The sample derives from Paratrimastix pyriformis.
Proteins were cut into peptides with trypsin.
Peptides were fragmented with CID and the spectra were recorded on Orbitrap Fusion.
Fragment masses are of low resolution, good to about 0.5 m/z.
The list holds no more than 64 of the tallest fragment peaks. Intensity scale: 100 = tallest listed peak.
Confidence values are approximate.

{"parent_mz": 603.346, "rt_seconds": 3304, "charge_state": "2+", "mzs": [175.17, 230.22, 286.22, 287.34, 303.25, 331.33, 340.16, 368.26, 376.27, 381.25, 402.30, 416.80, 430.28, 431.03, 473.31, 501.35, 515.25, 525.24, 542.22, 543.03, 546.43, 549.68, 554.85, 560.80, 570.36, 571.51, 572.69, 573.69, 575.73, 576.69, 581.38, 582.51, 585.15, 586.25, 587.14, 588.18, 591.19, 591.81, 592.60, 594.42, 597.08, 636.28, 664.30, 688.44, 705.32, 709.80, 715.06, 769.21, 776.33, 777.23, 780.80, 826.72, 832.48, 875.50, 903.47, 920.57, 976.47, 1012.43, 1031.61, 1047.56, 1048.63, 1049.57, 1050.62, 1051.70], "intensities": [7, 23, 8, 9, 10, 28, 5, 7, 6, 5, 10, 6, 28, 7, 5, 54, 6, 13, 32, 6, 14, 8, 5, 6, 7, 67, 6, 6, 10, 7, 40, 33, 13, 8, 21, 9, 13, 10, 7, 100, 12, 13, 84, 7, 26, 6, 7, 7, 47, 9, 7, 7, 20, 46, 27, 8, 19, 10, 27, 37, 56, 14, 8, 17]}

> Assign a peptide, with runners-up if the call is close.
[TMT6plex]-TVAYPAAQR, firm, 99%

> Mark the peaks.
175.17	y1
286.22	y2-17
303.25	a1 or y2
331.33	b1
402.30	a2
430.28	b2
473.31	a3
501.35	b3
525.24	y5-17
542.22	y5
543.03	y5 M+1
594.42	precursor-18^2
664.30	b4
705.32	y6
776.33	y7
777.23	y7 M+1
832.48	b6
875.50	y8
903.47	b7
1031.61	b8